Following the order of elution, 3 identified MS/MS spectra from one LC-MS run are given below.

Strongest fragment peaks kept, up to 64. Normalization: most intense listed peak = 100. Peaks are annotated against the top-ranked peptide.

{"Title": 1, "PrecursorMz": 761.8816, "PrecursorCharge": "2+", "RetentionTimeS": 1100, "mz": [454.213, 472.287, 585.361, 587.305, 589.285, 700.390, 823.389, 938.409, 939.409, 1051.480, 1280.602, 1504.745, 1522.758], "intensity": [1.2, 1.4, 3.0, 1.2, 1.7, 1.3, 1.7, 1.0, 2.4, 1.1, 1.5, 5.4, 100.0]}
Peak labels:
  589.285 y5
  823.389 y7
  938.409 y8
  1051.480 y9
  585.361 b5
  700.390 b6
  1522.758 p
Candidates: {"KTEIIDFSTDEPK": "90%"}
Molecular formula: C67H107N15O25
Precursor error: -5.0 ppm

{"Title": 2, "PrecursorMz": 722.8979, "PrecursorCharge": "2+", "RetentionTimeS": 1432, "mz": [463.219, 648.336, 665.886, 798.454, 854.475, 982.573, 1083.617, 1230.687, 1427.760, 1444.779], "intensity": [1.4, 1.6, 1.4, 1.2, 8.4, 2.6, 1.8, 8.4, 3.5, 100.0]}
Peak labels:
  854.475 y8
  982.573 y9
  1083.617 y10
  1230.687 y11
  463.219 b4
  648.336 b6
  1444.779 p
Candidates: {"DVFTKGYGFGLIK": "90%"}
Molecular formula: C70H105N15O18
Precursor error: +3.5 ppm

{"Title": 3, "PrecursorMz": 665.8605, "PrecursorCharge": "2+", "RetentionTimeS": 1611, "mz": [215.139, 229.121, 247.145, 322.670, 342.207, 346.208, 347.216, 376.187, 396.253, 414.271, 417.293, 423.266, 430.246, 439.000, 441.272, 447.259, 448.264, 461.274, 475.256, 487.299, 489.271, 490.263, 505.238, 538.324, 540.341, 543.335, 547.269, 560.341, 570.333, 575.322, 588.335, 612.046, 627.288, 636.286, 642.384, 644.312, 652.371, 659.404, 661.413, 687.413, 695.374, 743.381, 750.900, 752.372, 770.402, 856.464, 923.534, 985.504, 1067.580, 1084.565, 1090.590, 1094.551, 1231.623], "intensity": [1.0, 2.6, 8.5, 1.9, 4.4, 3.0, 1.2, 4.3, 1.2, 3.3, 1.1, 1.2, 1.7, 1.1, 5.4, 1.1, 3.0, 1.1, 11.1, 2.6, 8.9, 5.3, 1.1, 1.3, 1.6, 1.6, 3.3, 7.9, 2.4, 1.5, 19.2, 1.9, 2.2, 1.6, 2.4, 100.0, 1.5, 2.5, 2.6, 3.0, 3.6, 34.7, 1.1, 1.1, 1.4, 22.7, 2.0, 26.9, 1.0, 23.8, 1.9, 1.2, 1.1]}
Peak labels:
  547.269 y4
  644.312 y5
  743.381 y6
  856.464 y7
  985.504 y8
  1084.565 y9
  1231.623 y10
  247.145 b2
  346.208 b3
  475.256 b4
  588.335 b5
  687.413 b6
  627.288 y5-17
  570.333 b5-18
  447.259 a4
  560.341 a5
  376.187 internal-FVE
  441.272 internal-VELV
  489.271 internal-FVEL
Candidates: {"VFVELVPWADR": "99%"}
Molecular formula: C64H95N15O16
Precursor error: -1.3 ppm

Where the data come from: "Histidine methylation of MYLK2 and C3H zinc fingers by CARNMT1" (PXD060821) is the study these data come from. The study covers Caenorhabditis elegans and Homo sapiens. Recorded for this sample: strain: Flp-In T-REx 293 (HEK293-derived). Enzyme used for proteolysis: trypsin. Instrument | timsTOF Pro.